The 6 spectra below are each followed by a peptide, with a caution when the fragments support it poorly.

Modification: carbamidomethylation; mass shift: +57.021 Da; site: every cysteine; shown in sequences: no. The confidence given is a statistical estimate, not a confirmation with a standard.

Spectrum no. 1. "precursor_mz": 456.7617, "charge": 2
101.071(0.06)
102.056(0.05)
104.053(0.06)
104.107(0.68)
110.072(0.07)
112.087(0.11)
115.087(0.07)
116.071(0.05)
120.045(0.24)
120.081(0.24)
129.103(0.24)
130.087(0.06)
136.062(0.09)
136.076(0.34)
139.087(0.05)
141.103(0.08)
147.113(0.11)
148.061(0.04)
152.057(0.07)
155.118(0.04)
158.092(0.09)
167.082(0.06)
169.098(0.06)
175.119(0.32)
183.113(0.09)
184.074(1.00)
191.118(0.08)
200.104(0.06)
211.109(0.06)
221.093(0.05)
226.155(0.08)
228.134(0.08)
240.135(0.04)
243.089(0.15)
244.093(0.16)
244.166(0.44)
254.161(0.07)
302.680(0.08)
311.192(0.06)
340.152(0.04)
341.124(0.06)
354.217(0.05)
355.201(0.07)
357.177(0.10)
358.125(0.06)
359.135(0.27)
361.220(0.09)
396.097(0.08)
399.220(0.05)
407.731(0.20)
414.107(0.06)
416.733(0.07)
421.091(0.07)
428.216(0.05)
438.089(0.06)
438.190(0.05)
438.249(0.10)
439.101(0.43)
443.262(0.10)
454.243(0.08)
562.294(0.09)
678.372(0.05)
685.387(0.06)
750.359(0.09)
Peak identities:
* 147.113 = y1
* 244.166 = y2
* 443.262 = y4
* 685.387 = y6
* 228.134 = b2
* 357.177 = b3
* 129.103 = y1-H2O
* 130.087 = y1-NH3
* 226.155 = y2-H2O
* 354.217 = y3-H2O
* 355.201 = y3-NH3
* 211.109 = b2-NH3
* 340.152 = b3-NH3
* 101.071 = Q immonium
* 102.056 = E immonium
Proposed sequence: INEIAQPK
Posterior probability: 90%
Elemental formula: C40H69N11O13
Theoretical neutral mass: 911.5076 Da
Mass error: +1.3 ppm
Neutral mass: 911.509 Da

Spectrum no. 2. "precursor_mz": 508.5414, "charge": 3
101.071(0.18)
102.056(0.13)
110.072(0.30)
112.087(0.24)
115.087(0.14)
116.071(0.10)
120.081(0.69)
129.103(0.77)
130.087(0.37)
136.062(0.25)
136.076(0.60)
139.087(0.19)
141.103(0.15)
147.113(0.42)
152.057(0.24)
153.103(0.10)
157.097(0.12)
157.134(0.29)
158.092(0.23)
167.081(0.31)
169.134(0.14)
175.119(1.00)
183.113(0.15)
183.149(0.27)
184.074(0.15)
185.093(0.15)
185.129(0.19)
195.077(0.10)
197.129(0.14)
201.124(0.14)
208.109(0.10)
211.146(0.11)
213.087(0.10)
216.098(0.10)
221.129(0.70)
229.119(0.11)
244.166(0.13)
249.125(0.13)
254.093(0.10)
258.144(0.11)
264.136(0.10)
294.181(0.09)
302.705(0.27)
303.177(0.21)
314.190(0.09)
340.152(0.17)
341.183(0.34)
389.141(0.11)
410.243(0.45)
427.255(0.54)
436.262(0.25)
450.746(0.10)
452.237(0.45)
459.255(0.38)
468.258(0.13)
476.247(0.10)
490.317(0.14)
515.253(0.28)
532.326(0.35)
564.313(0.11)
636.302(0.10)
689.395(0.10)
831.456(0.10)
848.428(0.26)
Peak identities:
* 175.119 = y1
* 532.326 = y4
* 158.092 = y1-NH3
* 112.087 = R-NH3 immonium
* 120.081 = F immonium
Proposed sequence: RMSDS(ph)S(ph)PAPLFR
Posterior probability: 50%
Alternatives: RMS(ph)DSS(ph)PAPLFR, probability 5%
Neutral mass: 1522.602 Da

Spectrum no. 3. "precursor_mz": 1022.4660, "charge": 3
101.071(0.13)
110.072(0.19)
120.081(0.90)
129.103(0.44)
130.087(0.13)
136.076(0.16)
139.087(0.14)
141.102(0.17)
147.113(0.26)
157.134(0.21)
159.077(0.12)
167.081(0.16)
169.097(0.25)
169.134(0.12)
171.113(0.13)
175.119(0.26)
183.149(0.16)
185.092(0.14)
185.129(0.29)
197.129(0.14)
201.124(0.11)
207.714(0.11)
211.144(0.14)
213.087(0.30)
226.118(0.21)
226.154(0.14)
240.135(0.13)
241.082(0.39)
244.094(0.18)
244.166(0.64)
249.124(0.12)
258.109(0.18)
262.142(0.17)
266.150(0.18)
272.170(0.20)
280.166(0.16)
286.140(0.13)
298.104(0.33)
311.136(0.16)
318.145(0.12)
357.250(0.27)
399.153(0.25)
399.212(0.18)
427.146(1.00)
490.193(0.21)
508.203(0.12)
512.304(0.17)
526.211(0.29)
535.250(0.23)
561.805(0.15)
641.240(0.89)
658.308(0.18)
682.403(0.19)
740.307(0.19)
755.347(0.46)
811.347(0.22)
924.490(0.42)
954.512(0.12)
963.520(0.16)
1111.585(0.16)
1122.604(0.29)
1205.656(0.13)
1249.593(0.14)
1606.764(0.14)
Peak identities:
* 147.113 = y1
* 262.142 = y2
* 1249.593 = y10
* 1606.764 = y13
* 185.129 = b2
* 129.103 = y1-H2O
* 130.087 = y1-NH3
* 157.134 = a2
* 244.166 = a3
* 226.118 = internal APG
* 266.150 = internal PPA
* 535.250 = internal PPAPGD
* 101.071 = Q immonium
* 110.072 = H immonium
* 120.081 = F immonium
* 136.076 = Y immonium
Proposed sequence: IASSTFPPAPGDHT(ph)PPYPELYQELDDK
Posterior probability: 30%
Alternatives: IASST(ph)FPPAPGDHTPPYPELYQELDDK, probability 10%; IASS(ph)TFPPAPGDHTPPYPELYQELDDK, probability 10%; IAS(ph)STFPPAPGDHTPPYPELYQELDDK, probability 5%
Neutral mass: 3064.376 Da

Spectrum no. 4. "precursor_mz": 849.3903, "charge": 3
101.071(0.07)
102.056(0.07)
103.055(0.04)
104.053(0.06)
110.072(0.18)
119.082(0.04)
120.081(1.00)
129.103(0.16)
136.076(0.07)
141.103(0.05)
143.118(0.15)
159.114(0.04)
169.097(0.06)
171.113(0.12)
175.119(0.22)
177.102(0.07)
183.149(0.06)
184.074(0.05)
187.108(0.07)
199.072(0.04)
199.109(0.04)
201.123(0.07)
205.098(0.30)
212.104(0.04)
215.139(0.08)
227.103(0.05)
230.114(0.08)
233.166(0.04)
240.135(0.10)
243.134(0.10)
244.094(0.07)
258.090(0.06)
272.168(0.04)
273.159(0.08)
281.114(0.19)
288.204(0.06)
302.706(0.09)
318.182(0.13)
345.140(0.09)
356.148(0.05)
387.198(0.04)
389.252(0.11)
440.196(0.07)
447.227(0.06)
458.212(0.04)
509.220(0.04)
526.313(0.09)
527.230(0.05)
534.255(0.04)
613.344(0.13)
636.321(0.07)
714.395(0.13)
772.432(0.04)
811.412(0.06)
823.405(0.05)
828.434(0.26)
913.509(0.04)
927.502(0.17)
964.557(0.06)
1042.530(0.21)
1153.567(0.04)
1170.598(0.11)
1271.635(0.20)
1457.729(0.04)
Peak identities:
* 175.119 = y1
* 288.204 = y2
* 389.252 = y3
* 526.313 = y4
* 613.344 = y5
* 714.395 = y6
* 828.434 = y7
* 927.502 = y8
* 1042.530 = y9
* 1170.598 = y10
* 1271.635 = y11
* 636.321 = y11++
* 1457.729 = y13
* 823.405 = y15++
* 205.098 = b2
* 318.182 = b3
* 447.227 = b4
* 534.255 = b5
* 811.412 = y7-NH3
* 1153.567 = y10-NH3
* 177.102 = a2
* 143.118 = internal GL-CO
* 159.114 = internal SV-CO
* 169.097 = internal SV-H2O
* 171.113 = internal GL
* 187.108 = internal SV
* 201.123 = internal SL
* 212.104 = internal TQ-H2O
* 215.139 = internal TL
* 230.114 = internal TQ
* 243.134 = internal LE
* 244.094 = internal QD
* 345.140 = internal TQD
* 101.071 = Q immonium
* 102.056 = E immonium
* 104.053 = M immonium
* 110.072 = H immonium
* 120.081 = F immonium
Proposed sequence: FGLESS(ph)SLGMSVTQDVNTSHTLR
Posterior probability: 45%
Alternatives: FGLESSS(ph)LGMSVTQDVNTSHTLR, probability 45%; FGLES(ph)SSLGMSVTQDVNTSHTLR, probability 10%
Neutral mass: 2545.149 Da

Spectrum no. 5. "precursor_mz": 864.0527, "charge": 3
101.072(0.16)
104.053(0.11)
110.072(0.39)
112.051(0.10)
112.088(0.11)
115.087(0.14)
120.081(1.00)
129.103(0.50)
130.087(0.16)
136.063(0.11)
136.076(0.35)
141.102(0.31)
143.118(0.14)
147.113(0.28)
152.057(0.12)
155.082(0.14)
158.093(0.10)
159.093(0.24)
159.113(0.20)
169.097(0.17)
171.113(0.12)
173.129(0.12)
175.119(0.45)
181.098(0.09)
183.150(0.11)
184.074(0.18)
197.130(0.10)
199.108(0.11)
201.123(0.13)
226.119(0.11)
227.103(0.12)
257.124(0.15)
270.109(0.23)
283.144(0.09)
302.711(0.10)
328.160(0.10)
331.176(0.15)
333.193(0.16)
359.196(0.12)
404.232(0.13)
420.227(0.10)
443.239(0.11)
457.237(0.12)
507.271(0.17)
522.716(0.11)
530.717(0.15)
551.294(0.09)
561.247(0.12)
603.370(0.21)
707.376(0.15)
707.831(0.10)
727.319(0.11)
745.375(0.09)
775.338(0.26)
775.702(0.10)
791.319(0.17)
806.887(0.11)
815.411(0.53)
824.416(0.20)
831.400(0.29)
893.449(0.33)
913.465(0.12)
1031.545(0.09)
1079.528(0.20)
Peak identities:
* 175.119 = y1
* 507.271 = y5
* 893.449 = y9
* 1079.528 = y10
* 158.093 = y1-NH3
* 169.097 = b2-H3PO4
* 551.294 = b5-H3PO4
* 913.465 = b8-H3PO4
* 457.237 = b8-H3PO4++
* 831.400 = parent-H3PO4+++
* 745.375 = internal PERQPH
* 101.072 = Q immonium
* 110.072 = H immonium
* 112.088 = R-NH3 immonium
* 120.081 = F immonium
* 159.093 = W immonium
Proposed sequence: S(ph)VPERQPHGPSSGDWGESIGFAGR
Posterior probability: 90%
Elemental formula: C108H161N34O39P
Theoretical neutral mass: 2589.1398 Da
Mass error: -1.4 ppm
Neutral mass: 2589.136 Da

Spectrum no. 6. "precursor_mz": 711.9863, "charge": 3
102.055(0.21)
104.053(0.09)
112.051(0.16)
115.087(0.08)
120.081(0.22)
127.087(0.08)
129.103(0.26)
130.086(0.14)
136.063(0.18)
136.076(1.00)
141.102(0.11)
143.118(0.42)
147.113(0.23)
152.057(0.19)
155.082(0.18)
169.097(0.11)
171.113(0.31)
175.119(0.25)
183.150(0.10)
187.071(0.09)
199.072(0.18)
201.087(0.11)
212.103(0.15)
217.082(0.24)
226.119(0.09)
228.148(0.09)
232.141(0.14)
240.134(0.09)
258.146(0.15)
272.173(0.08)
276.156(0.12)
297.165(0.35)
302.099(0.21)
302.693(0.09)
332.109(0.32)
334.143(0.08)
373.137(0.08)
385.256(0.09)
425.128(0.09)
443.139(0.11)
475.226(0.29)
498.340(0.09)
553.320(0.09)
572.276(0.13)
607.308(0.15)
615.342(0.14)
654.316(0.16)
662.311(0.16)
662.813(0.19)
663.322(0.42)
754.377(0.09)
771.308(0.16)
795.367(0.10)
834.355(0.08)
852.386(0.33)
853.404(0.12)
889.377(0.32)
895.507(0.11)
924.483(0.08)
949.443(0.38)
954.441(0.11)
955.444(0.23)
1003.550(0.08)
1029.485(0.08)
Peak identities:
* 147.113 = y1
* 607.308 = y7
* 795.367 = y9
* 852.386 = y10
* 949.443 = y11
* 475.226 = y11++
* 129.103 = y1-H2O
* 130.086 = y1-NH3
* 754.377 = b9-H3PO4
* 924.483 = b11-H3PO4
* 212.103 = internal PGG
* 240.134 = internal LGS-H2O
* 258.146 = internal LGS
* 104.053 = M immonium
* 136.076 = Y immonium
Proposed sequence: TGSAT(ph)PLGSVAYPGGMSGGTGTK
Posterior probability: 60%
Alternatives: TGS(ph)ATPLGSVAYPGGMSGGTGTK, probability 15%; T(ph)GSATPLGSVAYPGGMSGGTGTK, probability 5%; TGSATPLGS(ph)VAYPGGMSGGTGTK, probability 5%
Neutral mass: 2132.937 Da

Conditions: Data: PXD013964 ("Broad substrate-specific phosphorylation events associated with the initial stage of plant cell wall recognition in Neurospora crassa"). The sample derives from Neurospora crassa. The protease used was trypsin. MS/MS acquired on Q Exactive.